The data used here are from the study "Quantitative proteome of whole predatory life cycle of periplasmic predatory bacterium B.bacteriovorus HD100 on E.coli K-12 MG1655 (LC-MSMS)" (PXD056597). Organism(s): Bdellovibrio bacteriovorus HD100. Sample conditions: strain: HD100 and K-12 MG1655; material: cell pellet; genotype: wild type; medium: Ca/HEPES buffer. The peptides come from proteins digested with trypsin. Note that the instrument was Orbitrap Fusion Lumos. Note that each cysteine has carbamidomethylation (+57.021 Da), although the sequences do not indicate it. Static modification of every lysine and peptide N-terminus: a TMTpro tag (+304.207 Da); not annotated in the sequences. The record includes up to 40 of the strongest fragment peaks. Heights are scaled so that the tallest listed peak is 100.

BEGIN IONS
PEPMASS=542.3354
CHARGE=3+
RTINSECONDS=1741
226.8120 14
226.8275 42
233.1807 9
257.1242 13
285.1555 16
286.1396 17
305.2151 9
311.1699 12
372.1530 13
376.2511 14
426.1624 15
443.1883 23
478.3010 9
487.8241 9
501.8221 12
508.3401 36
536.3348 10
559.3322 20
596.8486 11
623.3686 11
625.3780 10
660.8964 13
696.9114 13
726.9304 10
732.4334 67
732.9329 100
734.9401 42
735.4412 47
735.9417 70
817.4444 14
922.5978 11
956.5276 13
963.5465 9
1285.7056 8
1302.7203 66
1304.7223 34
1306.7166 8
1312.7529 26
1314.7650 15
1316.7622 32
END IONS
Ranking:
1) AKGHDGK | 90%
Modifications: only the fixed ones
Formula: C53[13C]21H124N14[15N]6O19
Monoisotopic mass: 1623.9878 Da
Bonds covered: 4 of 6
Precursor neutral mass: 1623.984 Da
Residues whose order the peaks leave open: G3-H4, G6-K7
Explained peaks: intact tag = 305.2151, b_1 = 376.2511, b_4^2 = 501.8221, y_2 = 508.3401, p-H2O^3 = 536.3348, b_5^2 = 559.3322, y_3 = 623.3686, y_6^2 = 625.3780, y_5 = 817.4444